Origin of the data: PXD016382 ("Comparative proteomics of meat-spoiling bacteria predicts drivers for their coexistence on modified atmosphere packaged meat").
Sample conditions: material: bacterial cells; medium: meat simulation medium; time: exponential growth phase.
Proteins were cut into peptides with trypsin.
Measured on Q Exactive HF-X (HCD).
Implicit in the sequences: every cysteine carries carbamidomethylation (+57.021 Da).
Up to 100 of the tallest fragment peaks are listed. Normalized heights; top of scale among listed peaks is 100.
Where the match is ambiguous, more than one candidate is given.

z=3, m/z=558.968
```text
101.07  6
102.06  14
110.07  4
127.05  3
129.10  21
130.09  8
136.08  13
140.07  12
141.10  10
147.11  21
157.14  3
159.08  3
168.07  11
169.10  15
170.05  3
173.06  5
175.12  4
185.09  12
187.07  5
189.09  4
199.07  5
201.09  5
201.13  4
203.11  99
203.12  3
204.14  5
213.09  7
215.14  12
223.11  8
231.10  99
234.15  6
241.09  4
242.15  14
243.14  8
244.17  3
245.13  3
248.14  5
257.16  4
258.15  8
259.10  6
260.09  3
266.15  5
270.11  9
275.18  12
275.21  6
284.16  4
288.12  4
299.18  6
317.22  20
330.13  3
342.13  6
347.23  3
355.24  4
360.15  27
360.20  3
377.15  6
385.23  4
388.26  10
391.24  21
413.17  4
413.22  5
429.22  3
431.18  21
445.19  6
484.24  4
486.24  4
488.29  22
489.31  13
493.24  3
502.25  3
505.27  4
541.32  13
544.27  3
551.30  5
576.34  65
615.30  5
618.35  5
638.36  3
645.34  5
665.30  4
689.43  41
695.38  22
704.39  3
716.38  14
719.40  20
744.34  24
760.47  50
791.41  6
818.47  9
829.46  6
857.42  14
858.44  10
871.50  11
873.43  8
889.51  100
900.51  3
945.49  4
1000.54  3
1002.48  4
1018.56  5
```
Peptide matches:
1. RGNTGEELVTLDDKK | 90%
PTMs: none | Molecular formula: C69H119N21O27 | Calculated monoisotopic mass: 1673.8584 Da | Explained intensity: 12% | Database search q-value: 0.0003 | Observed mass: 1673.882 Da | Order not shown by the fragments: R1-E7
Matched peaks: y1 147.11, y2 275.21, y4 505.27, y5 618.35, y6 719.40, y7 818.47, b7 744.34, b8 857.42, y1-18 129.10, y1-17 130.09, imm E 102.06
Probably co-isolated: DTALANENIR, charge 2, m/z 558.79; its peaks: y1 175.12, b3 288.12, y5 645.34, y6 716.38, y7 829.46, y8 900.51